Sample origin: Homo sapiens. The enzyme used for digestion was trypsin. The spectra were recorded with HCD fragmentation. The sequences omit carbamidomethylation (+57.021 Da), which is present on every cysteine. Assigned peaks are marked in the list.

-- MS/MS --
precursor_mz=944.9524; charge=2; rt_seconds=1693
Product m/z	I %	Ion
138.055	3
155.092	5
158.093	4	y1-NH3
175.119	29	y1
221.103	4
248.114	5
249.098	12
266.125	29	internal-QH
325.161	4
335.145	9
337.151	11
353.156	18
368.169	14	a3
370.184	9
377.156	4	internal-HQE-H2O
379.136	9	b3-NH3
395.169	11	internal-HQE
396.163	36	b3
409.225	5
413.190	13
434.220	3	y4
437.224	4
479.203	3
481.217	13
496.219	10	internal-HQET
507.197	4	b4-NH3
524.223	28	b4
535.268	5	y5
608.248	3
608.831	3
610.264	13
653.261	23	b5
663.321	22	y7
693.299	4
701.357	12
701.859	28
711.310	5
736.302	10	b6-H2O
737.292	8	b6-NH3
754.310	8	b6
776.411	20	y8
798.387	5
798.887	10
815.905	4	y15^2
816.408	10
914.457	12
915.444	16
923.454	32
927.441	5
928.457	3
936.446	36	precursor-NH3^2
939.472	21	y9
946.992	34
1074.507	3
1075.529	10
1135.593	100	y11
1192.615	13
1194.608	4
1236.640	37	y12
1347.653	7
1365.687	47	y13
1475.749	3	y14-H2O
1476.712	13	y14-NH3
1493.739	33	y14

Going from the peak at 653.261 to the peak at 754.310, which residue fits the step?
A gap of 101.049 fits threonine (T), residue mass 101.048.

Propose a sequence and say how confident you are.
[Carbamyl]-SQHQETPVYLGATAGMR (99%)

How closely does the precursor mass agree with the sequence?
The calculated value is m/z 944.9521, and the resulting error is +0.3 ppm.

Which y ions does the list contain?
y1, y4, y5, y7, y8, y9, y11, y12, y13, y14 and y15.

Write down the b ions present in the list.
b3, b4, b5 and b6.